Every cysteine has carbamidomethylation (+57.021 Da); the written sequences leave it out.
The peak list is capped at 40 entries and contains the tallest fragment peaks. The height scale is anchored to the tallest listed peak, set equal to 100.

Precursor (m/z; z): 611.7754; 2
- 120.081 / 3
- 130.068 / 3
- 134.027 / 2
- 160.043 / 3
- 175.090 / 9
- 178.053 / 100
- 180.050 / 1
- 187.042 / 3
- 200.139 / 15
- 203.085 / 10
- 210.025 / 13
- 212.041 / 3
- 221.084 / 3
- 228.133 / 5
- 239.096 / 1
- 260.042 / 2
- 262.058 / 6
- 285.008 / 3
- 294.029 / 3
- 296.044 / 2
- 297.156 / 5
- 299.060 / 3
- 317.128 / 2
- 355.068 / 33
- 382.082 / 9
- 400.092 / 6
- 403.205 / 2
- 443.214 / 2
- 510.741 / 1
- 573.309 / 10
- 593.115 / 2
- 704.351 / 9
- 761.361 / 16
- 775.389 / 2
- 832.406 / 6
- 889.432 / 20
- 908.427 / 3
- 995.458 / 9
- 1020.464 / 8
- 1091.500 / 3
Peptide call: MAMGGAMGINNR
How sure: firm
Molecular formula: C47H83N17O15S3
Calculated monoisotopic mass: 1221.5417 Da
Mass error: -4.4 ppm
Explained intensity: 24%
Protein's organism: Homo sapiens
Neutral mass: 1221.536 Da
Specificity: one end was not made by the enzyme
Fragment matches:
* 175.090 = a2
* 203.085 = b2
* 317.128 = int AMGG
* 403.205 = y3
* 510.741 = y10^2
* 573.309 = y5
* 704.351 = y6
* 775.389 = y7
* 832.406 = y8
* 889.432 = y9
* 1020.464 = y10
* 1091.500 = y11

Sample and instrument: The origin of the sample is Homo sapiens. Sample conditions: strain: HEK293T; material: cell lysate immunoprecipitate; genotype: overexpression of tagged ZMYND8, ubiquitin and SPOP. The protein sample was treated with trypsin for digestion. Spectra were acquired on LTQ Orbitrap Elite. These are deconvoluted peaks, so an ion of higher charge, the precursor included, can appear at its 1+ m/z.